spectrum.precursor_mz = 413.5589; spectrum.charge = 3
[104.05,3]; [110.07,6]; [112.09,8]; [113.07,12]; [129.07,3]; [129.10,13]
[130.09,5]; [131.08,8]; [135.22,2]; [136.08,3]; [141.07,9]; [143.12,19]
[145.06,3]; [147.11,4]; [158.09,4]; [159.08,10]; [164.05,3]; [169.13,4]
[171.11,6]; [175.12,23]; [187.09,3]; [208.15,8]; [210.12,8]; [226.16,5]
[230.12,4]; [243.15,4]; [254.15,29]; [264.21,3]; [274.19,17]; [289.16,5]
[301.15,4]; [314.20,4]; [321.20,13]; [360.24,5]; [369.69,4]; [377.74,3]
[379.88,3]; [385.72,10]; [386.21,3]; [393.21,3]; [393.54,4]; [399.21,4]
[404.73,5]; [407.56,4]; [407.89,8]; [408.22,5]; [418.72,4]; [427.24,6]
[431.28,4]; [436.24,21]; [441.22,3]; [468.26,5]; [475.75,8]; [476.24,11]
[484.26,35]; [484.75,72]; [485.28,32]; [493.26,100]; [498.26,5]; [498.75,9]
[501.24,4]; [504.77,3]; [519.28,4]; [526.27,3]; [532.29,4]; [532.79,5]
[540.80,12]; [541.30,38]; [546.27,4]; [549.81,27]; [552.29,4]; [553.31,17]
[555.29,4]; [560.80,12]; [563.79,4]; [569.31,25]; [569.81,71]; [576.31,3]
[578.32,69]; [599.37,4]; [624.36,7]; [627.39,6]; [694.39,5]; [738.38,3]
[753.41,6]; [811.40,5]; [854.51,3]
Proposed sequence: T(-h2o)GLNTERPVNR
Conf.: more likely than not, 75%
Other contenders: TGLNT(-h2o)ERPVNR, less likely, 10%
The site of the modification is ambiguous.
From protein: Methylenetetrahydrofolate reductase (DEACI_0514, A0A8S0X389)
Organism: Acididesulfobacillus acetoxydans
Peak assignments for the leading candidate:
mz,ion
493.26,y8^2+
484.75,y8-NH3^2+
569.81,y10-NH3^2+
578.32,y10^2+
541.30,y9-NH3^2+
484.26,y8-H2O^2+
485.28,y4
254.15,b3
549.81,y9^2+
569.31,y10-H2O^2+
175.12,y1
436.24,y7^2+
143.12,internal-GL-CO
321.20,y5^2+
540.80,y9-H2O^2+
113.07,a2
385.72,y6^2+
141.07,b2
112.09,Imm-R-NH3
407.89,parent-NH3^3+
624.36,y5-NH3
753.41,y6-NH3
427.24,y7-H2O^2+
171.11,internal-GL
226.16,a3
468.26,y4-NH3
289.16,y2
501.24,internal-NTER
407.56,parent-H2O^3+
158.09,y1-NH3
243.15,y4^2+

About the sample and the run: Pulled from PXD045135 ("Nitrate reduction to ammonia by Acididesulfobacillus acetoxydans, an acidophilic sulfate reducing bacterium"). The sample under study is from Acididesulfobacillus acetoxydans. Sample conditions: strain: DSM 29876; material: cells; medium: anoxic basal medium with glycerol and yeast extract; time: mid-exponential phase; treatment: nitrate as electron acceptor (20 mM nitrate). Cleaved with trypsin. Mass spectrometer: Orbitrap Exploris 480. Fragmentation method: HCD.